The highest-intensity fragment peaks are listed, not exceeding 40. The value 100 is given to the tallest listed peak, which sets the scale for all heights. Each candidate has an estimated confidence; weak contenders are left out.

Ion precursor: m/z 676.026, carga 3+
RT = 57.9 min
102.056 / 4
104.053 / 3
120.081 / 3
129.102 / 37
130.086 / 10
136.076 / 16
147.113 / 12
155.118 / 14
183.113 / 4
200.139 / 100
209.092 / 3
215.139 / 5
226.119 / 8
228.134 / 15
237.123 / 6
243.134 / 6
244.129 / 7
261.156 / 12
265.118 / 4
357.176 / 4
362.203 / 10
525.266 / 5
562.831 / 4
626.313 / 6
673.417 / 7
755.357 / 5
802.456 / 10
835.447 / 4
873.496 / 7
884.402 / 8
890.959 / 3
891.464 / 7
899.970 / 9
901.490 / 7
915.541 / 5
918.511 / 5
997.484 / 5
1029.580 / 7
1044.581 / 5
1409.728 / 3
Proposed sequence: (cam)-GLEAFRGLKLEETYTNK (70%) or other (30%)
Observed mass: 2025.056 Da
Assigned peaks:
102.056,imm(E)
120.081,imm(F)
129.102,y_1-H2O
130.086,y_1-NH3
136.076,imm(Y)
147.113,y_1
200.139,a_2
215.139,int(LE-CO)
228.134,b_2
237.123,int(TY-CO)
243.134,int(LE)
244.129,y_2-NH3
261.156,y_2
265.118,int(TY)
357.176,b_3
362.203,y_3
525.266,y_4
562.831,b_10-H2O++
626.313,y_5
755.357,y_6
835.447,y_14++
873.496,a_8
884.402,y_7
890.959,y_15-H2O++
891.464,y_15-NH3++
899.970,y_15++
901.490,b_8
997.484,y_8
1029.580,b_9

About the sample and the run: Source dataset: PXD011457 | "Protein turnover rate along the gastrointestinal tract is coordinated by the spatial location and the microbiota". Species: Mus musculus. Epithelial cells were lysed in boiling SDS buffer, digested with LysC by FASP and fractionated by SAX into pH fractions. Mucus samples were prepared by FASP with guanidinium chloride. Analysis was by nanoLC-MS/MS on a Q Exactive. Experimental condition: fraction: SAX fraction pH 3. Note that fragmentation was by HCD.